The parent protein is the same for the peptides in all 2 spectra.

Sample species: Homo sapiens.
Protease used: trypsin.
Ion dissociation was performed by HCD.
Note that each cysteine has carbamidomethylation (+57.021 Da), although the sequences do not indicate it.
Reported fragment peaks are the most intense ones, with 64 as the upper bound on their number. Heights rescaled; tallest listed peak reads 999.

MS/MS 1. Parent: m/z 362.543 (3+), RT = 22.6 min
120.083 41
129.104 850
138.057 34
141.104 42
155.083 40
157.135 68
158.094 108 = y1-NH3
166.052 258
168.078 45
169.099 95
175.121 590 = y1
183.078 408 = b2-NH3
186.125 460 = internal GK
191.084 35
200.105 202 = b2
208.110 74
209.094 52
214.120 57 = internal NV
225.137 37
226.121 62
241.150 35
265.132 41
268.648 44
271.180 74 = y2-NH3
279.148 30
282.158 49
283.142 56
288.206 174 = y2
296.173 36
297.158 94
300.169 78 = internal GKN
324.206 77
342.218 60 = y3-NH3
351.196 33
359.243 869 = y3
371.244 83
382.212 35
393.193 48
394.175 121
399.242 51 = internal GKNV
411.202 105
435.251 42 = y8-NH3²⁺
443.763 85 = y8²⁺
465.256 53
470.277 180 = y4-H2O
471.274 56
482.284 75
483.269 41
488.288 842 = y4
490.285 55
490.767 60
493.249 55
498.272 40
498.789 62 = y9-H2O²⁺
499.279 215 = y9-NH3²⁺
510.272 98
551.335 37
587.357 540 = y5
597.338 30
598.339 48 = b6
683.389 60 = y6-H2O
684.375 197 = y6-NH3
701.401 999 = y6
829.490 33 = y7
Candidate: AQGKNVEAIR
Match probability: 0.99

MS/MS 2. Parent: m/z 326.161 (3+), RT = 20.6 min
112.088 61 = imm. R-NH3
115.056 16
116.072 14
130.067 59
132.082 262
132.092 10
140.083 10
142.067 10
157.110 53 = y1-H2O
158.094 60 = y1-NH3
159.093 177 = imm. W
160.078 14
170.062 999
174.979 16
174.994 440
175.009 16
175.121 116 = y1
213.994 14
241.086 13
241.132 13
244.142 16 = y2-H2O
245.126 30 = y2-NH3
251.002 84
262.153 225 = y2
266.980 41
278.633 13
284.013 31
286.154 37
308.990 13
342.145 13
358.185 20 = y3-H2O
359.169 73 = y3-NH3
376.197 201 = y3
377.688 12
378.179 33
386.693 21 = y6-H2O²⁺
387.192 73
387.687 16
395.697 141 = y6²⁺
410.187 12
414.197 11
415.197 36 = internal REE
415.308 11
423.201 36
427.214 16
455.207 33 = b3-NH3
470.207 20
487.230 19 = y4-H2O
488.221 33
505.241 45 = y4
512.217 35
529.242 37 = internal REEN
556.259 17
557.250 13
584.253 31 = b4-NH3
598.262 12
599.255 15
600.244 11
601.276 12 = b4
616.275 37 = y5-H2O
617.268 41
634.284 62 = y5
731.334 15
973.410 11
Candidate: WREENSR
Match probability: 0.99

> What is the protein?
ER membrane protein complex subunit 2 (EMC2, Q15006).

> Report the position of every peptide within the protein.
WREENSR (22-28), AQGKNVEAIR (133-142).

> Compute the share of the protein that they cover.
17 out of 297 residues (6%).